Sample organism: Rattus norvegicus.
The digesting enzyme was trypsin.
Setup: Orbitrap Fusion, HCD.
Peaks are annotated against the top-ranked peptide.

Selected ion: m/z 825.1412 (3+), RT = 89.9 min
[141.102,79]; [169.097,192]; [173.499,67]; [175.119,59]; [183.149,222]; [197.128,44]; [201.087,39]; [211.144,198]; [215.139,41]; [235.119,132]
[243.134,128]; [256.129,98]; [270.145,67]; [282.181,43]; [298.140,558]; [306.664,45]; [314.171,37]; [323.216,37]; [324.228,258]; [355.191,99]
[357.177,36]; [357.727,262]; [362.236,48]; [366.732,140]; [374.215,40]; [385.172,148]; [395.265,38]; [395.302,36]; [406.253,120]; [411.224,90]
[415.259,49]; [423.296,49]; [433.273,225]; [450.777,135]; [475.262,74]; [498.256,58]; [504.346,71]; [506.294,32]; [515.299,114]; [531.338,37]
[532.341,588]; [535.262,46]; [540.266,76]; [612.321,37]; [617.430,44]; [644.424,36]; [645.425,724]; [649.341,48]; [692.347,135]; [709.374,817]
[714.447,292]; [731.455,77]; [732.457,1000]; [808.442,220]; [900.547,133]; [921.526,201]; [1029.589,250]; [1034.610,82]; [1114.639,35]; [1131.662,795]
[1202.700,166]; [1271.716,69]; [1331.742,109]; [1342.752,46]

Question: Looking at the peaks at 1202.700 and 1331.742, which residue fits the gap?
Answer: Measured gap 129.042 versus residue mass 129.043: a match to glutamate (E).

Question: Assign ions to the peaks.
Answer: y1 175.12, y3 374.22, y4 475.26, y5 612.32, y5(2+) 306.66, y6 709.37, y6(2+) 355.19, y7 808.44, y8 921.53, y9 1034.61, y10 1131.66, y11 1202.70, y12 1331.74, b1 362.24, b2 433.27, b3 532.34, b4 645.43, b5 732.46, b7 900.55, b8 1029.59, b10 1271.72, b11 1342.75, y6-17 692.35, y10-17 1114.64, b2-18 415.26, b5-18 714.45, a3 504.35, a4 617.43, internal-PA-28 141.10, internal-PA 169.10, internal-PI-28 183.15, internal-VP 197.13, internal-AE 201.09, internal-PI 211.14, internal-EL-28 215.14, internal-PH 235.12, internal-EL 243.13, internal-SPA 256.13, internal-API 282.18, internal-PAE 298.14, internal-AEL 314.17, internal-PIL 324.23, internal-SPAE 385.17, internal-APIL 395.27, internal-PAEL 411.22, internal-PILV 423.30, internal-PHTAQ 535.26, internal-PAELE 540.27

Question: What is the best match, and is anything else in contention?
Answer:
- [TMTpro]-GAVISPAELEAPILVPHTAQR [confident]

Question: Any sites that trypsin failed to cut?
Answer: It has none.

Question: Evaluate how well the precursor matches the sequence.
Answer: The error is -0.3 ppm relative to the theoretical m/z of 825.1414.